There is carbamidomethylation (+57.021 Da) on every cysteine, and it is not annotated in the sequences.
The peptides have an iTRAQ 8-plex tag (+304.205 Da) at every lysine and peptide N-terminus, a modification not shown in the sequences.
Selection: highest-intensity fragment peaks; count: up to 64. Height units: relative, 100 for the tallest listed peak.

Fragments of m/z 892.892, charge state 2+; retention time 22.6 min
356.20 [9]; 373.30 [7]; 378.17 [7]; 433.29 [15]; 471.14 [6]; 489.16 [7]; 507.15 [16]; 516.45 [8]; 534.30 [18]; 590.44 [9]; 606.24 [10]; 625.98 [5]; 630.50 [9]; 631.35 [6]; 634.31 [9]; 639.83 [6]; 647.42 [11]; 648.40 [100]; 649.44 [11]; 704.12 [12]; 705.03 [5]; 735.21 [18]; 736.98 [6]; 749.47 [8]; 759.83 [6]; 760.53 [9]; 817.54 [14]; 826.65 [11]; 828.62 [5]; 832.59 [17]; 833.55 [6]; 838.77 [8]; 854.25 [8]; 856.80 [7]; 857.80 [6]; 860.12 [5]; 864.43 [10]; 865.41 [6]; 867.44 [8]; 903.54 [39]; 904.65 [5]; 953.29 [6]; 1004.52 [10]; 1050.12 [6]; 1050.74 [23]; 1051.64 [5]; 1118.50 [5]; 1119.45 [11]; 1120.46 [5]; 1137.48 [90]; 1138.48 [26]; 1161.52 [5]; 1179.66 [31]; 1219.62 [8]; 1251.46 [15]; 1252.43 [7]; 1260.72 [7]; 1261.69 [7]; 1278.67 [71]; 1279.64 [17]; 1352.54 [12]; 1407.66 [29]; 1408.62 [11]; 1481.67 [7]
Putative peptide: QTNPSAM[Oxidation]EVEEDD - 99%
Molecular formula: C64[13C]7H113N18[15N]O32S
Intensity explained: 70%
Precursor neutral mass: 1783.769 Da
Fragment matches: b3 at 648.40, y10 at 1137.48, b9 at 1278.67, b6 at 903.54, b8 at 1179.66, b10 at 1407.66, y10 M+1 at 1138.48, b2 at 534.30, y6 at 735.21, b5 at 832.59, b9 M+1 at 1279.64, y4 at 507.15, b1 at 433.29, y11 at 1251.46, y12 at 1352.54, b3 M+1 at 649.44, y10-H2O at 1119.45, b10 M+1 at 1408.62, y5 at 606.24, b3-H2O at 630.50, b2-H2O at 516.45, y3 at 378.17, b9-H2O at 1260.72, y11 M+1 at 1252.43, y4-H2O at 489.16, y8 at 953.29, b5 M+1 at 833.55, b8-H2O at 1161.52, b6 M+1 at 904.65, y10-H2O M+1 at 1120.46

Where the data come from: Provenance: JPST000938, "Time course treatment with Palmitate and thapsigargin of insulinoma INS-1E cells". Sample from Rattus rattus. Experimental condition: material: INS-1E insulinoma cells; strain: INS-1E. The protein sample was treated with trypsin for digestion. The peptide ions were fragmented by CID; the mass spectrometer was LTQ Orbitrap Velos. Fragment masses are of low resolution, good to about 0.5 m/z.